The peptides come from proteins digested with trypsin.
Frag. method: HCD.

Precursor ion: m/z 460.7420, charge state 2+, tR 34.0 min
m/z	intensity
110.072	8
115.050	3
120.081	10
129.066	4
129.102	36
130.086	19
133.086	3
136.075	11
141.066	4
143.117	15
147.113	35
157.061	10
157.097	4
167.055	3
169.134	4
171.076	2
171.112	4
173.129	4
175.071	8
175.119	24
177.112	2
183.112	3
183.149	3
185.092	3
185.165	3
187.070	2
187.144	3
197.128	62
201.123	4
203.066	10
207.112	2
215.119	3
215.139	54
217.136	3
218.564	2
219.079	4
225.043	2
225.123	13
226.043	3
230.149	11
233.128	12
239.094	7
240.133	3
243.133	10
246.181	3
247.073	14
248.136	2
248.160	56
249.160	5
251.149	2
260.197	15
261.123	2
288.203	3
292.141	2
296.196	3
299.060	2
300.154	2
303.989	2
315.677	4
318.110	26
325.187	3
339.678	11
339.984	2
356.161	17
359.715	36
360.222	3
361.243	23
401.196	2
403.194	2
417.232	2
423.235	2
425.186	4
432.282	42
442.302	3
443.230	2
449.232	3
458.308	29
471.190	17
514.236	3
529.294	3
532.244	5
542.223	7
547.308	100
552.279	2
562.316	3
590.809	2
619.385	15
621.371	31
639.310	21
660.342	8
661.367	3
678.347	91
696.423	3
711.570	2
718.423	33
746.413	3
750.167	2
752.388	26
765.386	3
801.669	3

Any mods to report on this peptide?
No modification to report.

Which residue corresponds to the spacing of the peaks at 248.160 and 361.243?
They sit 113.083 apart, and that matches leucine or isoleucine (L/I) (residue mass 113.084).

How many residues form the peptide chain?
Residues: 8.

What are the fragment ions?
y1-H2O = 129.102, y1-NH3 = 130.086, y1 = 147.113, int. DA = 187.070, a2 = 215.139, int. MD-CO = 219.079, b2-H2O = 225.123, y2-H2O = 230.149, b2 = 243.133, int. MD = 247.073, y2 = 248.160, int. DAI = 300.154, int. MDA = 318.110, y6++ = 339.678, b3-H2O = 356.161, y3 = 361.243, y4 = 432.282, b4-H2O = 471.190, y5-H2O = 529.294, b5-H2O = 542.223, y5 = 547.308, y6-H2O = 660.342, y6 = 678.347

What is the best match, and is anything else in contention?
ELMDAITK
Certainty: 0.99
Other possibilities: none

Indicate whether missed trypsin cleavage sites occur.
None.